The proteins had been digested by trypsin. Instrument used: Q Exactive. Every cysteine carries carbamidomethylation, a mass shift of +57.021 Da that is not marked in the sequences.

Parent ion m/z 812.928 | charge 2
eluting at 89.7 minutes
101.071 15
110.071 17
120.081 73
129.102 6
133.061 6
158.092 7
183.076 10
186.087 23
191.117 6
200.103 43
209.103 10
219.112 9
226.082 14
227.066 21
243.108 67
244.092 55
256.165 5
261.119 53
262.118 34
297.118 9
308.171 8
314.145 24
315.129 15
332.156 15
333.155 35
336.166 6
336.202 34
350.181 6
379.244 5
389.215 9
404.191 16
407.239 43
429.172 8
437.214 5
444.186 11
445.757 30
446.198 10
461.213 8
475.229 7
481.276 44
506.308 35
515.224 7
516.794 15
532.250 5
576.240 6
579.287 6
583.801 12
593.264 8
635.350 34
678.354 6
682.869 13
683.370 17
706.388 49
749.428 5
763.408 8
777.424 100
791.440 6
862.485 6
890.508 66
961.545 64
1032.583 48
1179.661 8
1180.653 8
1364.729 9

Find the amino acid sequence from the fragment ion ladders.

The precursor at m/z 812.928, charge 2+, has a neutral mass of 1623.841 Da.

From the C-terminus, the y series, with water plus one proton (19.018) as its origin:
y1 133.061: +114.043 = N
y2 261.119: +128.058 = Q
y3 332.156: +71.037 = A
y4 446.198: +114.042 = N
y5 593.264: +147.066 = F
Between the last y ion and the whole peptide (MH+): 1031.58 = an unread stretch

Beginning at a proton (1.007), read the b ions from the N-terminus:
b? 336.202: +335.195 = an unread stretch
b? 407.239: +71.037 = A
b? 506.308: +99.069 = V
b? 635.350: +129.042 = E
b? 706.388: +71.038 = A
b? 777.424: +71.036 = A
b? 890.508: +113.084 = L/I
b? 961.545: +71.037 = A
b? 1032.583: +71.038 = A
b? 1364.729: +332.146 = an unread stretch
Between the last b ion and the whole peptide (MH+ - H2O): 242.11 = perhaps E + L/I, or N + Q (order unknown)

Combined: <gap 335.195>AVEAALAAFNAQN. These steps give only the mass of each gap. L is written for L/I.

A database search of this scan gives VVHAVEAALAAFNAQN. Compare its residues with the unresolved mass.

VVH accounts for the 335.195 gap (calc. 335.196).
Its calculated mass is 1623.837 Da, and the precursor gives 1623.841.

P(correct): 0.99
Peak labels: 101.071 -> Imm-Q | 110.071 -> Imm-H | 120.081 -> Imm-F | 133.061 -> y(1) | 158.092 -> internal NA-CO | 186.087 -> internal NA | 191.117 -> internal AF-CO | 200.103 -> internal AQ | 209.103 -> internal HA | 219.112 -> internal AF | 243.108 -> y(2)-H2O | 244.092 -> y(2)-NH3 | 256.165 -> internal AAL | 261.119 -> y(2) | 262.118 -> internal FN | 308.171 -> internal VHA | 314.145 -> y(3)-H2O | 315.129 -> y(3)-NH3 | 332.156 -> y(3) | 333.155 -> internal AFN | 336.202 -> b(3) | 379.244 -> a(4) | 389.215 -> b(8)++ | 404.191 -> internal AAFN | 407.239 -> b(4) | 429.172 -> y(4)-NH3 | 437.214 -> internal HAVE | 445.757 -> b(9)++ | 446.198 -> y(4) | 461.213 -> internal FNAQ | 481.276 -> b(10)++ | 506.308 -> b(5) | 516.794 -> b(11)++ | 576.240 -> y(5)-NH3 | 593.264 -> y(5) | 635.350 -> b(6) | 682.869 -> b(14)++ | 683.370 -> b(14)++ M+1 | 706.388 -> b(7) | 749.428 -> a(8) | 777.424 -> b(8) | 890.508 -> b(9) | 961.545 -> b(10) | 1032.583 -> b(11) | 1364.729 -> b(14)